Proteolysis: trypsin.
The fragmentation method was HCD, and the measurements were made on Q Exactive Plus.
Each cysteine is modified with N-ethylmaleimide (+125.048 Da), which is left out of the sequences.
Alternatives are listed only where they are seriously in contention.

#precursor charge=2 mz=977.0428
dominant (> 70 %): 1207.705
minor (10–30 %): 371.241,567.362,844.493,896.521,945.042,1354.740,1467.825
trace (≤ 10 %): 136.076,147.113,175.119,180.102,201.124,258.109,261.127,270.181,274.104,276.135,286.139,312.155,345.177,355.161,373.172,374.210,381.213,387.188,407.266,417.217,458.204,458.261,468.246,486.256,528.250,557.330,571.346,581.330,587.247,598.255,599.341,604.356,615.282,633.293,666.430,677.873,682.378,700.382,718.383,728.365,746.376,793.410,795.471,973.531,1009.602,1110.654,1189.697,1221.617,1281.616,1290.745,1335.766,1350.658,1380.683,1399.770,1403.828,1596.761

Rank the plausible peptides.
{"LSEGVLM(+15.99)PTLTEVPVPVR": "very high, 99%"}

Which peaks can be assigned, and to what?
175.12: y1 +R | 371.24: y3 +PV | 567.36: y5 +PV | 666.43: y6 +V | 795.47: y7 +E | 896.52: y8 +T | 1009.60: y9 +L | 1110.65: y10 +T | 1207.71: y11 +P | 604.36: y11^2 | 1354.74: y12 +M(+15.99) | 677.87: y12^2 | 1467.83: y13 +L | 201.12: b2 +LS | 387.19: b4 +EG | 486.26: b5 +V | 599.34: b6 +L | 746.38: b7 +M(+15.99) | 1189.70: y11-18 | 1290.75: y12-64 | 1403.83: y13-64 | 312.16: b3-18 | 468.25: b5-18 | 581.33: b6-18 | 682.38: b7-64 | 728.37: b7-18 | 458.26: a5 | 571.35: a6 | 718.38: a7 | 945.04: p-64^2 | 261.13: internal LM(+15.99) | 270.18: internal GVL | 274.10: internal SEG | 286.14: internal EGV | 373.17: internal SEGV | 417.22: internal GVLM(+15.99)

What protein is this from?
Anion exchange protein (Ae2, Q9VT48), residues 535 to 552; it is shared, with other genes numbering 1.

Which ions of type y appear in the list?
y1, y3, y5, y6, y7, y8, y9, y10, y11, y12 and y13.